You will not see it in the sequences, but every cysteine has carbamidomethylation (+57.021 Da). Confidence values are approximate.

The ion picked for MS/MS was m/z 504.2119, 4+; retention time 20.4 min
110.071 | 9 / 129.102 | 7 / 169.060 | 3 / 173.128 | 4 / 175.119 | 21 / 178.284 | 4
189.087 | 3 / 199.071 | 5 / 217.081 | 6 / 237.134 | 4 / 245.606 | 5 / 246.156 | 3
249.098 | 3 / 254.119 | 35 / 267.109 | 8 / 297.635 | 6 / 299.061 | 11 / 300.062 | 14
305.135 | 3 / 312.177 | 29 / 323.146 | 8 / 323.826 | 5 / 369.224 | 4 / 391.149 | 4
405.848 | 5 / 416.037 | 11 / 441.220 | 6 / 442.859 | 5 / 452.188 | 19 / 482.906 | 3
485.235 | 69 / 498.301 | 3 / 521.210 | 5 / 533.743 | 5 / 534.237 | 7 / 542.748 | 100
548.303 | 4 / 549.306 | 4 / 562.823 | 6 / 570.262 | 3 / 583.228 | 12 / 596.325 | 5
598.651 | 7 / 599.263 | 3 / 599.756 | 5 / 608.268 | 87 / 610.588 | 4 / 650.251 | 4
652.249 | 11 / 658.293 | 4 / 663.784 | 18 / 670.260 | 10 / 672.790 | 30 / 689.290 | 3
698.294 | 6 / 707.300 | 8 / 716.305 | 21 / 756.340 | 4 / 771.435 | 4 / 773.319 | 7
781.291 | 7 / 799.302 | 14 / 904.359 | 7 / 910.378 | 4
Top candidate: GQHEMSEMDGRWEEHR (0.99)
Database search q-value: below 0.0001
Source protein: Desmoglein-2 (DSG2, Q14126)
Observed mass: 2012.818 Da
Ions assigned:
110.071 | 9 H immonium / 129.102 | 7 none / 169.060 | 3 b2-17 / 173.128 | 4 none / 175.119 | 21 y1 / 178.284 | 4 none
189.087 | 3 int. SE-28 / 199.071 | 5 int. SE-18 / 217.081 | 6 int. SE / 237.134 | 4 none / 245.606 | 5 none / 246.156 | 3 none
249.098 | 3 int. HE-18 / 254.119 | 35 none / 267.109 | 8 int. HE / 297.635 | 6 none / 299.061 | 11 none / 300.062 | 14 none
305.135 | 3 b3-18 / 312.177 | 29 y2 / 323.146 | 8 b3 / 323.826 | 5 y7(3+) / 369.224 | 4 none / 391.149 | 4 b7-18(2+)
405.848 | 5 y9(3+) / 416.037 | 11 none / 441.220 | 6 y3 / 442.859 | 5 none / 452.188 | 19 b4 / 482.906 | 3 none
485.235 | 69 y7(2+) / 498.301 | 3 none / 521.210 | 5 none / 533.743 | 5 y8-18(2+) / 534.237 | 7 y8-17(2+) / 542.748 | 100 y8(2+)
548.303 | 4 none / 549.306 | 4 none / 562.823 | 6 none / 570.262 | 3 y4 / 583.228 | 12 b5 / 596.325 | 5 none
598.651 | 7 none / 599.263 | 3 y9-18(2+) / 599.756 | 5 y9-17(2+) / 608.268 | 87 y9(2+) / 610.588 | 4 none / 650.251 | 4 none
652.249 | 11 b6-18 / 658.293 | 4 none / 663.784 | 18 y10-18(2+) / 670.260 | 10 b6 / 672.790 | 30 y10(2+) / 689.290 | 3 none
698.294 | 6 none / 707.300 | 8 y11-18(2+) / 716.305 | 21 y11(2+) / 756.340 | 4 y5 / 771.435 | 4 none / 773.319 | 7 y12-17(2+)
781.291 | 7 b7-18 / 799.302 | 14 b7 / 904.359 | 7 none / 910.378 | 4 none

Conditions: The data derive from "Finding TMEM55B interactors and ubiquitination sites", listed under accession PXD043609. The sample analysed here came from Homo sapiens. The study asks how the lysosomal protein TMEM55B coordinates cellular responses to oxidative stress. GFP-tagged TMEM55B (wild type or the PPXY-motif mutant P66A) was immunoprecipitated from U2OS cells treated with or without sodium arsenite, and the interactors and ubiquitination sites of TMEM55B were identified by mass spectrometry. Experimental condition: strain: U2OS; material: cells; genotype: overexpression of TMEM55B-GFP; extract: GFP immunoprecipitation, gel bands. Enzyme: trypsin. Data were collected with HCD fragmentation on Orbitrap Fusion Lumos.